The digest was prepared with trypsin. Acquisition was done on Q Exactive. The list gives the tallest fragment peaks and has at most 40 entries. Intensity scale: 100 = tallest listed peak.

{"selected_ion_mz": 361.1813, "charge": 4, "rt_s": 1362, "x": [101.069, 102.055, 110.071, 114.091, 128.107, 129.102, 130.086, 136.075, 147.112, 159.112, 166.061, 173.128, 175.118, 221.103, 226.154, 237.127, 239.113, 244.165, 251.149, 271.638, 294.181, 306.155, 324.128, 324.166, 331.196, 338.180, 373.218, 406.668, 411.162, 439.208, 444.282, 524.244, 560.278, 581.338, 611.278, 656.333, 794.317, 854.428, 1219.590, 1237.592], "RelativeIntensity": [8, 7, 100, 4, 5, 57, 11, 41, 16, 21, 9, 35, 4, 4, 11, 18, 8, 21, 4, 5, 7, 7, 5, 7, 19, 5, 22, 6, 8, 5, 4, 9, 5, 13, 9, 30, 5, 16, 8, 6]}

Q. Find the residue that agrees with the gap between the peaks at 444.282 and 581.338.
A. The difference is 137.056, which corresponds to histidine (H), residue mass 137.059.

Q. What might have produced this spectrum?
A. SVHTYSGEHISPK 0.99

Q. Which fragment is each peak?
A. 102.055 E immonium; 110.071 H immonium; 129.102 y1-H2O; 130.086 y1-NH3; 136.075 Y immonium; 147.112 y1; 159.112 a2; 221.103 internal-HT-H2O; 226.154 y2-H2O; 239.113 internal-HT; 244.165 y2; 251.149 internal-HI; 306.155 b3-H2O; 324.128 internal-GEH; 324.166 b3; 331.196 y3; 338.180 internal-VHT; 411.162 internal-SGEH; 444.282 y4; 581.338 y5; 854.428 y8; 1237.592 y11-H2O

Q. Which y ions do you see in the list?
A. y1, y2, y3, y4, y5 and y8.

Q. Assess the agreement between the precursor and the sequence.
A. The deviation from the calculated m/z of 361.1822 is -2.5 ppm.